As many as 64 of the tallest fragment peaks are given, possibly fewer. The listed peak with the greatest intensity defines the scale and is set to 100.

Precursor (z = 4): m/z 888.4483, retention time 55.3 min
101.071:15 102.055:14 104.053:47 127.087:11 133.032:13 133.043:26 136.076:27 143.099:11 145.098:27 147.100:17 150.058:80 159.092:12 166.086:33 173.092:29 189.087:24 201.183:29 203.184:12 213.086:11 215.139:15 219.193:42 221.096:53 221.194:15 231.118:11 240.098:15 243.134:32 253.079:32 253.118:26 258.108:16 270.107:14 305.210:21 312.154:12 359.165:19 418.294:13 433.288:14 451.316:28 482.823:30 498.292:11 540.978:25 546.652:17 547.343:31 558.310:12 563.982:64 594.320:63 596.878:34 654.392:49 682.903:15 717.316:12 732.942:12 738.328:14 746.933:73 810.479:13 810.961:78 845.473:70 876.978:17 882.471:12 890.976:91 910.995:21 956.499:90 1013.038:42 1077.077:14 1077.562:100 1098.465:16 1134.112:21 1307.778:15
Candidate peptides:
1. (itraq8)-K(itraq8)QVEVDGQQC(cam)MLEILDTAGTEQFTAM (very high, 99%)
Chemical formula: C137[13C]14H248N38[15N]2O51S3 | Theoretical neutral mass: 3549.7615 Da | Matched intensity: 58% | Cleavages seen: 15 of 25 | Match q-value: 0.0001 | Precursor neutral mass: 3549.764 Da | Peptide ends: one end was not made by the enzyme
Fragment assignments: {"b13++": 1077.562, "b10++": 890.976, "b11++": 956.499, "y1": 150.058, "b9++": 810.961, "b8++": 746.933, "y2": 221.096, "b6++": 654.392, "immonium M": 104.053, "b12++": 1013.038, "b5++": 596.878, "int. LE": 243.134, "b4++": 547.343, "b3++": 482.823, "int. TA": 173.092, "int. TA-CO": 145.098, "immonium C(cam)": 133.043, "cleaved tag": 305.210, "b14++": 1134.112, "int. EQ": 258.108, "int. EQ-H2O": 240.098, "b7++": 682.903, "int. LE-CO": 215.139, "immonium Q": 101.071, "b6": 1307.778, "immonium E": 102.055, "b2++": 433.288, "b10-NH3++": 882.471}

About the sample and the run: Sample organism: Penaeus vannamei. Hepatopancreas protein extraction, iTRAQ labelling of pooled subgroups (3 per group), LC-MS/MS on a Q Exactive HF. Sample conditions: material: hepatopancreas; treatment: white spot syndrome virus infection; time: 12 h post infection. Proteolytic enzyme: trypsin. The instrument in this experiment was Q Exactive HF.